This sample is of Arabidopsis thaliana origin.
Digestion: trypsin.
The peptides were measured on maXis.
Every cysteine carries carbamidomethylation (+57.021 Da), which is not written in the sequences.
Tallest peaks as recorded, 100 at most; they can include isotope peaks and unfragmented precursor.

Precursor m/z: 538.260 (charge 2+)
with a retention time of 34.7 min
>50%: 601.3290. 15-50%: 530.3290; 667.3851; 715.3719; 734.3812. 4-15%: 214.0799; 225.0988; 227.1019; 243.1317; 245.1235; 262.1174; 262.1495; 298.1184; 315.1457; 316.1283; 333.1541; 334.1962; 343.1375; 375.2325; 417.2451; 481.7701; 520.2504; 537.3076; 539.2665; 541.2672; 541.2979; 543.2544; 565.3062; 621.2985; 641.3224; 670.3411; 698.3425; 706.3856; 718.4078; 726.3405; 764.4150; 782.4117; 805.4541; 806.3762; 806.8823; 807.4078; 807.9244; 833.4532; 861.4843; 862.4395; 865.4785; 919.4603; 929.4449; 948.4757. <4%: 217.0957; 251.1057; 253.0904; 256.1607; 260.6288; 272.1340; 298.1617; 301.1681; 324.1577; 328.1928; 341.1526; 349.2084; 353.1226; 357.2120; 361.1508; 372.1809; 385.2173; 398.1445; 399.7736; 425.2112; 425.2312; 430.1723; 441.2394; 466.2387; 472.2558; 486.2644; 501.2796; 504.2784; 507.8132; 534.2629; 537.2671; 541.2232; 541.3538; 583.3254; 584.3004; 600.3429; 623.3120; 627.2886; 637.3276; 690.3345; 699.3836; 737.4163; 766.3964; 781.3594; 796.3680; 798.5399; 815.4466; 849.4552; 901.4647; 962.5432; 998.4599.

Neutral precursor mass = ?
A neutral mass of 1074.505 Da follows from (m/z − 1.00728) × 2.

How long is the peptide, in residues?
9 residues in total.

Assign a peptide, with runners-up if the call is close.
[+42.0106]-NGFNPEISR
Probability: 0.90

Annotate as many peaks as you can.
b2 = 214.0799 | y2-NH3 = 245.1235 | y2 = 262.1495 | y5^2 = 301.1681 | a3 = 333.1541 | b3-H2O = 343.1375 | b3 = 361.1508 | y3 = 375.2325 | y4-H2O = 486.2644 | y4 = 504.2784 | y5-H2O = 583.3254 | y5-NH3 = 584.3004 | y5 = 601.3290 | y6-NH3 = 698.3425 | y6 = 715.3719 | b7-H2O = 796.3680 | y7 = 862.4395 | y8 = 919.4603

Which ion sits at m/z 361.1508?
The ion observed at m/z 361.1508 is b3. It represents the first 3 residues (NGF), charge 1+.

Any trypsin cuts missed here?
No site was missed.